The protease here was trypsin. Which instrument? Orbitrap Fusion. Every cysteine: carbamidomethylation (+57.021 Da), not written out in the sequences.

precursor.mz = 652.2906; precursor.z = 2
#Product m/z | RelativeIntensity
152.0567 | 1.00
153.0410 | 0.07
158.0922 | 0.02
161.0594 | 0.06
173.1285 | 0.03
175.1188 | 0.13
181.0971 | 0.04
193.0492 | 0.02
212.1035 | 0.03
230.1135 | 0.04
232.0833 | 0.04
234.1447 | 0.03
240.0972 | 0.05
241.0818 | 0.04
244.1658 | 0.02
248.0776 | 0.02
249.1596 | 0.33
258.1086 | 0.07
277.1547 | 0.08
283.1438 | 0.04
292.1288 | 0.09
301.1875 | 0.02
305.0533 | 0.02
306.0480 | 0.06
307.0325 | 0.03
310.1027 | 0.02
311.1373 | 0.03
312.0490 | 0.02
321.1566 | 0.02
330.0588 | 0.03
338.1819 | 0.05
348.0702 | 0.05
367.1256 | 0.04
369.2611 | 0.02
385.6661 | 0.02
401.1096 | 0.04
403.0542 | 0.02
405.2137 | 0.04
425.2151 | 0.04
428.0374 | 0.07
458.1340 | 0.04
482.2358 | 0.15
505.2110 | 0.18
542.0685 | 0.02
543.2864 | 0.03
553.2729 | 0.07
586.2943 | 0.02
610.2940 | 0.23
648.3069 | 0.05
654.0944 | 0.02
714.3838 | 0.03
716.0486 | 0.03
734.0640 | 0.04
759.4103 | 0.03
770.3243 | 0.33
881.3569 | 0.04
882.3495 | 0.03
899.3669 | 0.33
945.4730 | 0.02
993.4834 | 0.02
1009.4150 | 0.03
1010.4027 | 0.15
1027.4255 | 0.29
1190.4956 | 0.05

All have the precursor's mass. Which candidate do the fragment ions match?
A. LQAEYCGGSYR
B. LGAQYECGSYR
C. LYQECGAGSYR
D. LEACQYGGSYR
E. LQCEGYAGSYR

LYQECGAGSYR, candidate C.

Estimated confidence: near certain
Matched peaks:
- 899.37: y8
- 770.32: y7
- 249.16: a2
- 1027.43: y9
- 610.29: y6
- 505.21: y9-H2O++
- 482.24: y4
- 1010.40: y9-NH3
- 175.12: y1
- 292.13: YQ internal
- 277.15: b2
- 258.11: QE internal
- 553.27: y5
- 240.10: QE-H2O internal
- 338.18: y2
- 1190.50: y10
- 881.36: y8-H2O
- 405.21: b3
- 230.11: QE-CO internal
- 425.22: y3
- 1009.42: y9-H2O
- 385.67: y7++
- 158.09: y1-NH3
- 321.16: y2-NH3